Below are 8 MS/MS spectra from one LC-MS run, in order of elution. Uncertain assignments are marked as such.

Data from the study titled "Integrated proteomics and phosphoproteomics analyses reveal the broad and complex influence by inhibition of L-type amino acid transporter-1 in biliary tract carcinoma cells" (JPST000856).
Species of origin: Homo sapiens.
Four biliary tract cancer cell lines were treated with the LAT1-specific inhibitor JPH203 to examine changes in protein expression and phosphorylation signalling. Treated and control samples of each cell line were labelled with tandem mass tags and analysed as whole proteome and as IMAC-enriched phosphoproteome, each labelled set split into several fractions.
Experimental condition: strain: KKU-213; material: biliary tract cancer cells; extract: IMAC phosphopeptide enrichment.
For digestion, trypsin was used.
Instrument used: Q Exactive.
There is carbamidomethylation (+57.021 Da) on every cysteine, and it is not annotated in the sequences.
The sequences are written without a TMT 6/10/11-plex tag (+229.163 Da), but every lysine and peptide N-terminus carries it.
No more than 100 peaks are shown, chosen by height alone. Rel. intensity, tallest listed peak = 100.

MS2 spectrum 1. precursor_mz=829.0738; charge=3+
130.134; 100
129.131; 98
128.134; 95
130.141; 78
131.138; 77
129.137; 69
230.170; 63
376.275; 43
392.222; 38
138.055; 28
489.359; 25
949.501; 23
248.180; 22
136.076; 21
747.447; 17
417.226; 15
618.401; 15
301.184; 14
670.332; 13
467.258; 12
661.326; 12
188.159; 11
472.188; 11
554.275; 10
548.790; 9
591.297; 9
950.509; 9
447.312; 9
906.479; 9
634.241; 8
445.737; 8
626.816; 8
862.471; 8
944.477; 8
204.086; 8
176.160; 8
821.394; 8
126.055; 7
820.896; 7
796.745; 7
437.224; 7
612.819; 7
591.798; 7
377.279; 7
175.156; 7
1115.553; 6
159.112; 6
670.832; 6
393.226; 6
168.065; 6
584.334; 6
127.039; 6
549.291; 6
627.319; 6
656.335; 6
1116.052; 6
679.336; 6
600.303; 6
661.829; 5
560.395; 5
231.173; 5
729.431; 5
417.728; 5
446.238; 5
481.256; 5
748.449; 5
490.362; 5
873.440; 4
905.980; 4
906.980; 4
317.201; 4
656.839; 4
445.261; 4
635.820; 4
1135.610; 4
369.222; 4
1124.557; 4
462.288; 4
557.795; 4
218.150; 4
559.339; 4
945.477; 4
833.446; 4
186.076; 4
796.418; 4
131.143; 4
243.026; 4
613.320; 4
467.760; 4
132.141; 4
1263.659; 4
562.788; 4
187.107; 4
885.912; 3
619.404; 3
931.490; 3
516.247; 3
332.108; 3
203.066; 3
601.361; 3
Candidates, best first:
* SQRYS[Phospho]GAYGASVSDEELK (99%)
Share of listed intensity explained: 71%
Observed mass: 2484.200 Da
Peak annotations:
y1: 376.28
y2: 489.36
y3: 618.40
y4: 747.45
y5: 862.47
y6: 949.50
y8: 1135.61
y10: 1263.66
b1: 317.20
b2: 445.26
b3: 601.36
b3^2: 301.18
y4-18: 729.43
y6-18: 931.49
b3-17: 584.33
b5-98: 833.45
b5-98^2: 417.23
b6-98^2: 445.74
b7-98^2: 481.26
b8-98: 1124.56
b8-98^2: 562.79
b9-98^2: 591.30
b10-98^2: 626.82
b11-98^2: 670.33
b14-98^2: 820.90
prec-98^3: 796.42
int SDE: 332.11
Imm-Y: 136.08
tag ion: 230.17
tag reporter: 128.13
tag reporter: 129.13
tag reporter: 129.14
tag reporter: 130.13
tag reporter: 130.14
tag reporter: 131.14
tag reporter: 131.14
tag reporter iso1: 132.14
tag ion iso1: 231.17
y1 iso1: 377.28
b5-98^2 iso1: 417.73
b6-98^2 iso1: 446.24
y2 iso1: 490.36
b9-98^2 iso1: 591.80
y3 iso1: 619.40
b10-98^2 iso1: 627.32
b11-98^2 iso1: 670.83
y4 iso1: 748.45
b14-98^2 iso1: 821.39
y6 iso1: 950.51

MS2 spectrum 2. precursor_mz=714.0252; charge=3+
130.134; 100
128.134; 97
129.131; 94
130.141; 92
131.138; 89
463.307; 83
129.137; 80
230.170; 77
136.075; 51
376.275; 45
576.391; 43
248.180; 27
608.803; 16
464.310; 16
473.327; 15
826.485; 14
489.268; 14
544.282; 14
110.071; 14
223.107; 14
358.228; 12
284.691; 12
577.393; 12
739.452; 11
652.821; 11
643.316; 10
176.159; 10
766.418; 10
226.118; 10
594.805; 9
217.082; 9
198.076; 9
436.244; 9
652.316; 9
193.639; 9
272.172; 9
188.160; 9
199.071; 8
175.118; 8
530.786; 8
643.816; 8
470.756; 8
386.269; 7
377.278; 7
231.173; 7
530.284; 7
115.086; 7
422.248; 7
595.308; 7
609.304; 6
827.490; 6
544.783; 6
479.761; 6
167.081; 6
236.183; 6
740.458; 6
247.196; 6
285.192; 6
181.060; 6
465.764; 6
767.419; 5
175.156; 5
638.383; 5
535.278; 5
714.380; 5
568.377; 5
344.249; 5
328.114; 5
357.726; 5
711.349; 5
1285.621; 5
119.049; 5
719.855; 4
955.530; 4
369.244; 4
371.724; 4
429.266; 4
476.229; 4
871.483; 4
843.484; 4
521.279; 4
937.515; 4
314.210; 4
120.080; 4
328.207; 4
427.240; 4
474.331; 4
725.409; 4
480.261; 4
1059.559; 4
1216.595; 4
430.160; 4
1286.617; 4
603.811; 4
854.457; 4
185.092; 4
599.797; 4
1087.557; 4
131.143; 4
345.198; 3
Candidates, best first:
* RLS[Phospho]SSESEESYLSK (85%)
* RLSS[Phospho]SESEESYLSK (10%)
Share of listed intensity explained: 74%
Observed mass: 2139.054 Da
Peak annotations under the best match:
y1: 376.28
y2: 463.31
y3: 576.39
y4: 739.45
y5: 826.49
y6: 955.53
b1: 386.27
b1^2: 193.64
y6-18: 937.52
b3-98: 568.38
b3-98^2: 284.69
b4-98^2: 328.21
b5-98^2: 371.72
b6-98: 871.48
b6-98^2: 436.24
b6-18^2: 476.23
b7-98^2: 479.76
b8-98: 1087.56
b8-98^2: 544.28
b9-98: 1216.60
b9-98^2: 608.80
b10-98^2: 652.32
int SE-18: 199.07
int SE: 217.08
Imm-Y: 136.08
tag ion: 230.17
tag reporter: 128.13
tag reporter: 129.13
tag reporter: 129.14
tag reporter: 130.13
tag reporter: 130.14
tag reporter: 131.14
tag reporter: 131.14
tag ion iso1: 231.17
b3-98^2 iso1: 285.19
y1 iso1: 377.28
y2 iso1: 464.31
b7-98^2 iso1: 480.26
b8-98^2 iso1: 544.78
y3 iso1: 577.39
b9-98^2 iso1: 609.30
b10-98^2 iso1: 652.82
y4 iso1: 740.46
y5 iso1: 827.49

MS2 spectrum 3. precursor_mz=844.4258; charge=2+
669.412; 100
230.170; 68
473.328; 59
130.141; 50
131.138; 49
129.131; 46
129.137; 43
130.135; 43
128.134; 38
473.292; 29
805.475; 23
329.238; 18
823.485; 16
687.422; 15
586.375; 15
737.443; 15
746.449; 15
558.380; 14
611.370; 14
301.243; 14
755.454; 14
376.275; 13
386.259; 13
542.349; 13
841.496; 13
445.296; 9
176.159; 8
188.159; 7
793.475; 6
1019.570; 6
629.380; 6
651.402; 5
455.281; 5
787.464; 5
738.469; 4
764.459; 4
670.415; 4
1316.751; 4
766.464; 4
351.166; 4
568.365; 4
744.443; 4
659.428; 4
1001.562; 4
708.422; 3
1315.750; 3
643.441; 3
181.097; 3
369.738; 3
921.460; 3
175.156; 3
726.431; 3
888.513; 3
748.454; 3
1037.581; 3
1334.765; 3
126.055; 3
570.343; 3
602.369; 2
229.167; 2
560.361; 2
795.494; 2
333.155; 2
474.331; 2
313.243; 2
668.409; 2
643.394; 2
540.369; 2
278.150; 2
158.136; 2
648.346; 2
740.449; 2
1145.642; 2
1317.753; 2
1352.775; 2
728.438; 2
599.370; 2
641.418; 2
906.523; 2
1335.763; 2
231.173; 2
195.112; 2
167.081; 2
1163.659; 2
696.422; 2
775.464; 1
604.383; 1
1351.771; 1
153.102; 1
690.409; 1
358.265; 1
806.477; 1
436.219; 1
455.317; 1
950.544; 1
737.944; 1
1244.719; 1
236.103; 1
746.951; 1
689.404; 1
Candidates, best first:
* VGSLT[Phospho]PPSS[Phospho]PK (90%)
* VGSLT[Phospho]PPS[Phospho]SPK (5%)
Share of listed intensity explained: 72%
Observed mass: 1686.837 Da
Peak annotations under the best match:
y1: 376.28
y2: 473.33
y6: 921.46
b1: 329.24
b2: 386.26
b3: 473.29
b4: 586.38
y2-18: 455.32
y3-98: 542.35
y4-98: 629.38
y5-98: 726.43
y6-98: 823.49
b3-18: 455.28
b4-18: 568.37
b5-98: 669.41
b6-98: 766.46
b8-98: 950.54
a1: 301.24
a2: 358.27
a3: 445.30
a4: 558.38
int PP: 195.11
tag ion: 230.17
tag reporter: 128.13
tag reporter: 129.13
tag reporter: 129.14
tag reporter: 130.14
tag reporter: 130.14
tag reporter: 131.14
tag ion iso1: 231.17
y2 iso1: 474.33
b5-98 iso1: 670.42

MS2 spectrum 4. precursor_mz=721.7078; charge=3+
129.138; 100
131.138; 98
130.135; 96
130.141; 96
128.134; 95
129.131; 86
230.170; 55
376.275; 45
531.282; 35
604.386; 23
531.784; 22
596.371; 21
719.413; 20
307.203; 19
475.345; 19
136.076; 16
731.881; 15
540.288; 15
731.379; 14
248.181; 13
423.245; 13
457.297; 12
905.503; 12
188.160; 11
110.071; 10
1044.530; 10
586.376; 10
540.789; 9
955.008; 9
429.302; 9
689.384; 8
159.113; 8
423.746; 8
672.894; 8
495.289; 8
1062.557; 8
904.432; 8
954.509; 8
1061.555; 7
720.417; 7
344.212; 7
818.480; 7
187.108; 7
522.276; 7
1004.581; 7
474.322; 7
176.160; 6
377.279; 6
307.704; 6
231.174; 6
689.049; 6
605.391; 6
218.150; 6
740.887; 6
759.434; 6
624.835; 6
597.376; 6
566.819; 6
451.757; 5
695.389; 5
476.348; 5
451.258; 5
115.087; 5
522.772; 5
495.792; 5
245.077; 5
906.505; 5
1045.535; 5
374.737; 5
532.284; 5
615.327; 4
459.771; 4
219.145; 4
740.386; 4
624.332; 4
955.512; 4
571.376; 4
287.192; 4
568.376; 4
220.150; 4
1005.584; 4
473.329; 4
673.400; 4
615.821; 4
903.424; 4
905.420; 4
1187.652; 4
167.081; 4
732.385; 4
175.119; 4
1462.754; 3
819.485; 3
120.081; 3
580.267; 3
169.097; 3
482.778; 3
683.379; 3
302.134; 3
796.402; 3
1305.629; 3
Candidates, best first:
* GGIRYS[Phospho]TDVSVDEVK (95%)
Share of listed intensity explained: 79%
Observed mass: 2162.102 Da
Peak annotations:
y1: 376.28
y2: 475.35
y3: 604.39
y4: 719.41
y5: 818.48
y7: 1004.58
b1: 287.19
b2: 344.21
b3: 457.30
b4^2: 307.20
b8^2: 580.27
y3-18: 586.38
b4-17: 596.37
b5-17: 759.43
b6-98^2: 423.25
b8-98: 1061.56
b8-98^2: 531.28
b10-98^2: 624.33
b12-98^2: 731.38
a3: 429.30
prec-98^3: 689.05
int VS-28: 159.11
int VS-18: 169.10
int VS: 187.11
int DE: 245.08
int DVS: 302.13
Imm-Y: 136.08
tag ion: 230.17
tag reporter: 128.13
tag reporter: 129.13
tag reporter: 129.14
tag reporter: 130.14
tag reporter: 130.14
tag reporter: 131.14
tag ion iso1: 231.17
b4^2 iso1: 307.70
y1 iso1: 377.28
b6-98^2 iso1: 423.75
y2 iso1: 476.35
b8-98^2 iso1: 531.78
b8-98^2 iso2: 532.28
b4-17 iso1: 597.38
y3 iso1: 605.39
b10-98^2 iso1: 624.84
prec-98^3 iso1: 689.38
y4 iso1: 720.42
b12-98^2 iso1: 731.88
b12-98^2 iso2: 732.39
y5 iso1: 819.49
y7 iso1: 1005.58
b8-98 iso1: 1062.56

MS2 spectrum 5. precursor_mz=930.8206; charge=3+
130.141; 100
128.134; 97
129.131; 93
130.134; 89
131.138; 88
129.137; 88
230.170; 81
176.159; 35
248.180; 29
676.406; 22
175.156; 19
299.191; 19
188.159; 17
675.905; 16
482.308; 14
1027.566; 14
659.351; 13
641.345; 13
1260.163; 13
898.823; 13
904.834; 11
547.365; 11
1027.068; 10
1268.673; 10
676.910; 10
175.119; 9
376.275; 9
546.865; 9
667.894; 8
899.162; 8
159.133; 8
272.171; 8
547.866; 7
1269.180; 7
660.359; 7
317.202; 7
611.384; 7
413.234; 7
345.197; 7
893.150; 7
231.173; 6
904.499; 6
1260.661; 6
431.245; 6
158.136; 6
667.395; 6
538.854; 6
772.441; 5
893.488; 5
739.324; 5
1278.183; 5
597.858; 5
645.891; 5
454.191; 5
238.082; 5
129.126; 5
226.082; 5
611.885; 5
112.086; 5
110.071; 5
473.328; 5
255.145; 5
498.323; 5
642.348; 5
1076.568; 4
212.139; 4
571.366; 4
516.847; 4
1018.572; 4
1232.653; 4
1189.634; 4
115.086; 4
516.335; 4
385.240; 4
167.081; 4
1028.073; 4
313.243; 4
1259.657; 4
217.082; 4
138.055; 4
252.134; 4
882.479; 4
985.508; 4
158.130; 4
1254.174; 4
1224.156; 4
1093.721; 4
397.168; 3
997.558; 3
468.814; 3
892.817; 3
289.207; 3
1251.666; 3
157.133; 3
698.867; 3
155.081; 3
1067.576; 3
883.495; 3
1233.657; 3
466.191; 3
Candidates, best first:
* SNIDIS[Phospho]SGLEDEEPKRPLPR (50%)
* SNIDISS[Phospho]GLEDEEPKRPLPR (25%)
* S[Phospho]NIDISSGLEDEEPKRPLPR (25%)
Observed mass: 2789.440 Da
Peak annotations under the best match:
y1: 175.12
y2: 272.17
y4: 482.31
y7^2: 546.87
y8^2: 611.38
y9^2: 675.91
b1: 317.20
b2: 431.25
b4: 659.35
b5: 772.44
y2-17: 255.15
y9-17^2: 667.40
b2-18: 413.23
b4-18: 641.35
b8-98: 985.51
a1: 289.21
a3: 516.34
Imm-R-17: 112.09
tag ion: 230.17
tag reporter: 128.13
tag reporter: 129.13
tag reporter: 129.13
tag reporter: 129.14
tag reporter: 130.13
tag reporter: 130.14
tag reporter: 131.14
tag ion iso1: 231.17
y7^2 iso1: 547.37
y7^2 iso2: 547.87
y8^2 iso1: 611.89
b4-18 iso1: 642.35
b4 iso1: 660.36
y9-17^2 iso1: 667.89
y9^2 iso1: 676.41
y9^2 iso2: 676.91

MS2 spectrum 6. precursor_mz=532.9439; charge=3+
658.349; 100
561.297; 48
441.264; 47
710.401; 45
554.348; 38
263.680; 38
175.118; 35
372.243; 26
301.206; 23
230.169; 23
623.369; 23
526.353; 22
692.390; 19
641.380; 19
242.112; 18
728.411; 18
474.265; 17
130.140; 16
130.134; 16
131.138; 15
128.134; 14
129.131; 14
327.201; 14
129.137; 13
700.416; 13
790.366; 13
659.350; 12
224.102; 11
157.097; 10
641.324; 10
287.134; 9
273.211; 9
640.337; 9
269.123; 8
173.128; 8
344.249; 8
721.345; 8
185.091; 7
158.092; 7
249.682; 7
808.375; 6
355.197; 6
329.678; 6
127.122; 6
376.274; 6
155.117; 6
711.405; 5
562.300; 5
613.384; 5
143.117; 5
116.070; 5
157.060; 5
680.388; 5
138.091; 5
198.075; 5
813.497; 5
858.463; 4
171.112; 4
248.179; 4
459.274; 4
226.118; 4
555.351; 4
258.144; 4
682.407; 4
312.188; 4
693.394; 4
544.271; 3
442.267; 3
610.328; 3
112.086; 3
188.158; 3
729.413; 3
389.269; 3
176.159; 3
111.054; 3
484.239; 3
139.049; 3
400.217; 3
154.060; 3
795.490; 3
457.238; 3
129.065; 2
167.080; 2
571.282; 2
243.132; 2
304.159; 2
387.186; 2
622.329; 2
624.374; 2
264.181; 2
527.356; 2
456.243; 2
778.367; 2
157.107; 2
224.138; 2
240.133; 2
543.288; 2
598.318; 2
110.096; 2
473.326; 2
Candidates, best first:
* AAS[Phospho]LSSIPSGIER (65%)
* AASLS[Phospho]SIPSGIER (35%)
Observed mass: 1595.810 Da
Peak annotations under the best match:
y1: 175.12
y2: 304.16
y4: 474.27
y5: 561.30
y6: 658.35
y6^2: 329.68
y8: 858.46
b1: 301.21
b2: 372.24
y1-18: 157.11
y1-17: 158.09
y2-17: 287.13
y3-17: 400.22
y4-17: 457.24
y5-18: 543.29
y5-17: 544.27
y6-18: 640.34
y6-17: 641.32
b3-98: 441.26
b4-98: 554.35
b5-98: 641.38
b5-18: 721.35
b6-98: 728.41
b6-18: 808.38
a1: 273.21
a2: 344.25
int GI-28: 143.12
int PS-28: 157.10
int PS-18: 167.08
int GI: 171.11
int PS: 185.09
int PSG-18: 224.10
int SGI-18: 240.13
int PSG: 242.11
int IE: 243.13
int SGI: 258.14
int IPSG: 355.20
int SGIE: 387.19
int PSGIE: 484.24
Imm-R-17: 112.09
tag ion: 230.17
tag reporter: 127.12
tag reporter: 128.13
tag reporter: 129.13
tag reporter: 129.14
tag reporter: 130.13
tag reporter: 130.14
tag reporter: 131.14
b3-98 iso1: 442.27
b4-98 iso1: 555.35
y5 iso1: 562.30
y6 iso1: 659.35
b6-98 iso1: 729.41

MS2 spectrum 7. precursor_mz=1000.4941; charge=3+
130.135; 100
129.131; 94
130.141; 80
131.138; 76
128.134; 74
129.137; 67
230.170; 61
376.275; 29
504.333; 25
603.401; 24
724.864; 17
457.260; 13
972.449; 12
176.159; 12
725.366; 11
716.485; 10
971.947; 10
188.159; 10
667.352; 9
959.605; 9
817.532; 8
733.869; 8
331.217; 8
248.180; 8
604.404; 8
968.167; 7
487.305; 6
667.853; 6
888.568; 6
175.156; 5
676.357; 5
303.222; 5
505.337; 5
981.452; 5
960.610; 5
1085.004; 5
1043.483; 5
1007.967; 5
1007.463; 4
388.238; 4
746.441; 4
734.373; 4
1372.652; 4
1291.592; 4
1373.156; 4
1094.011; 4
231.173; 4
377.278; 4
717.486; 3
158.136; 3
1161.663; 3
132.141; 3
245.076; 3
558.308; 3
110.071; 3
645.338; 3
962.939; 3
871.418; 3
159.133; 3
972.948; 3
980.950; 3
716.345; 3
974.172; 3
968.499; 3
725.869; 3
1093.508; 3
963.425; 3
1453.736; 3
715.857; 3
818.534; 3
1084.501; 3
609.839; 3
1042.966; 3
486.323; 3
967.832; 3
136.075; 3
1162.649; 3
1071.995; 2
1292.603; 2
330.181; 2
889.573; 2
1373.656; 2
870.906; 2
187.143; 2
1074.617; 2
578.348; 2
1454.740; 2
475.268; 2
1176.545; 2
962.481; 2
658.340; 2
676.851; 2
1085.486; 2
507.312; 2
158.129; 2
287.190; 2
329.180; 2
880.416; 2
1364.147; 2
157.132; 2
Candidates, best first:
* TGST[Phospho]SSKEDDYESDAATIVQK (40%)
* TGSTS[Phospho]SKEDDYESDAATIVQK (25%)
* TGS[Phospho]TSSKEDDYESDAATIVQK (25%)
* TGSTSS[Phospho]KEDDYESDAATIVQK (10%)
Observed mass: 2998.460 Da
Peak annotations under the best match:
y1: 376.28
y2: 504.33
y3: 603.40
y4: 716.49
y5: 817.53
y6: 888.57
y7: 959.61
y9: 1161.66
y19^3: 871.42
b1: 331.22
b2: 388.24
b3: 475.27
b9^2: 716.35
b13^2: 963.43
y2-18: 486.32
y2-17: 487.31
b3-18: 457.26
b4-98: 558.31
b5-98: 645.34
b8-98^2: 609.84
b9-98^2: 667.35
b10-98^2: 724.86
b14-98^2: 971.95
b15-98^2: 1007.46
b17-98^2: 1093.51
a1: 303.22
prec-98^3: 967.83
int ED: 245.08
Imm-Y: 136.08
tag ion: 230.17
tag reporter: 128.13
tag reporter: 129.13
tag reporter: 129.14
tag reporter: 130.14
tag reporter: 130.14
tag reporter: 131.14
tag reporter iso1: 132.14
tag ion iso1: 231.17
y1 iso1: 377.28
y2 iso1: 505.34
y3 iso1: 604.40
b9-98^2 iso1: 667.85
y4 iso1: 717.49
b10-98^2 iso1: 725.37
b10-98^2 iso2: 725.87
y5 iso1: 818.53
y6 iso1: 889.57
y7 iso1: 960.61
prec-98^3 iso1: 968.17
prec-98^3 iso2: 968.50
b14-98^2 iso1: 972.45
b14-98^2 iso2: 972.95
b15-98^2 iso1: 1007.97
b17-98^2 iso1: 1094.01

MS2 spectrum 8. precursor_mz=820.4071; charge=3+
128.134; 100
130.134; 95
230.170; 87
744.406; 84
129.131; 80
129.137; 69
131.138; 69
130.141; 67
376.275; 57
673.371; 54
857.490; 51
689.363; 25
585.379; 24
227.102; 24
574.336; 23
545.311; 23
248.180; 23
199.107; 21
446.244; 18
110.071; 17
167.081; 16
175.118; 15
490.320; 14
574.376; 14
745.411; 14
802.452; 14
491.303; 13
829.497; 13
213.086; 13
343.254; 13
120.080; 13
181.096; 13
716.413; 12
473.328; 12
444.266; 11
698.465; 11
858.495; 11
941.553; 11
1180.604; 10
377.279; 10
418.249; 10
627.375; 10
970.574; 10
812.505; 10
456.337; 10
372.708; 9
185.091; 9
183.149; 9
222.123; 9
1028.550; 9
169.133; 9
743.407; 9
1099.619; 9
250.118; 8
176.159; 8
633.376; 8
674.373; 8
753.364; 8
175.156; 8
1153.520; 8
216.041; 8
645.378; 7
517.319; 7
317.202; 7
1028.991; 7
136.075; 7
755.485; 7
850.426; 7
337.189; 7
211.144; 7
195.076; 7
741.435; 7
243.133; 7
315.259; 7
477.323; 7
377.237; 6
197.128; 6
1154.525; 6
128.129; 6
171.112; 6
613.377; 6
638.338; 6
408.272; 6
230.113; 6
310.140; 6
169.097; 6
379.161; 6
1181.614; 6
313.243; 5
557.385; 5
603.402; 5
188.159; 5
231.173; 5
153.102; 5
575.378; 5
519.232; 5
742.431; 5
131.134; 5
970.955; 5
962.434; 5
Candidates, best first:
* SEVQAIIEST[Phospho]PELDM[Oxidation]DK (80%)
* SEVQAIIES[Phospho]TPELDM[Oxidation]DK (20%)
Observed mass: 2458.199 Da
Peak annotations under the best match:
y1: 376.28
y2: 491.30
y3: 638.34
y4: 753.36
b1: 317.20
b2: 446.24
b3: 545.31
b4: 673.37
b5: 744.41
b6: 857.49
b7: 970.57
b8: 1099.62
y3-64: 574.34
y4-64: 689.36
y5-64: 802.45
y7-64: 1028.55
a2: 418.25
a3: 517.32
a4: 645.38
a5: 716.41
a6: 829.50
tag ion: 230.17
tag reporter: 128.13
tag reporter: 128.13
tag reporter: 129.13
tag reporter: 129.14
tag reporter: 130.13
tag reporter: 130.14
tag reporter: 131.13
tag reporter: 131.14
tag ion iso1: 231.17
y1 iso1: 377.28
b4 iso1: 674.37
b5 iso1: 745.41
b6 iso1: 858.50